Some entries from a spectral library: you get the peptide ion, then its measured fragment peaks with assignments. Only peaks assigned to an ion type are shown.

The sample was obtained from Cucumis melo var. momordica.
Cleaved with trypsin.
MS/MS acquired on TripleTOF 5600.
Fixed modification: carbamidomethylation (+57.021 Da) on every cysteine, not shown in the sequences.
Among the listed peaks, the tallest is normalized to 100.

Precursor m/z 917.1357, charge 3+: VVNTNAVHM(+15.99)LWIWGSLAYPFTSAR
120.08	7	imm F
159.09	39	imm W
171.15	13	a2
199.14	10	b2
434.23	10	y4
444.22	10	int(IWGS)
641.32	10	b11^2
678.36	100	y6
819.40	10	b14^2
841.42	63	y7
912.45	53	y8
982.48	16	b9
1025.54	22	y9
1095.57	41	b10
1112.57	46	y10
1169.58	90	y11
1281.65	48	b11
1355.68	80	y12
1366.73	7	a12
1394.72	92	b12
1468.75	26	y13
Reliability: very strong

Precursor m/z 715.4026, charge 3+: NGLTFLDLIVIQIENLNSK
144.08	6	a2
172.07	24	b2
185.16	5	int(IV-CO)
213.16	6	int(IV)
234.15	10	y2
242.15	15	int(IQ)
257.16	4	a3
285.16	38	b3
341.22	5	int(VIQ)
342.20	11	int(LDL)
348.19	21	y3
357.18	4	int(IEN)
368.19	5	b4-H2O
376.19	6	int(FLD)
386.20	7	b4
461.27	15	y4
464.25	4	y8-H2O^2
477.23	13	int(TFLD)
515.26	4	b5-H2O
516.24	4	b5-NH3
558.29	5	y5-NH3
575.31	34	y5
629.33	6	b6-NH3
646.36	5	b6
686.35	7	y6-H2O
687.33	4	y6-NH3
704.36	71	y6
743.37	10	b7-H2O
744.36	6	b7-NH3
761.38	32	b7
800.42	7	y7-NH3
817.44	100	y7
846.48	10	a8
856.46	11	b8-H2O
857.45	20	b8-NH3
874.46	48	b8
927.49	7	y8-H2O
928.47	46	y8-NH3
945.50	93	y8
959.56	6	a9
969.54	8	b9-H2O
970.53	15	b9-NH3
987.55	40	b9
1058.58	88	y9
1068.61	5	b10-H2O
1069.60	5	b10-NH3
1086.62	15	b10
1140.62	10	y10-NH3
1157.65	60	y10
1270.73	13	y11
Reliability: very strong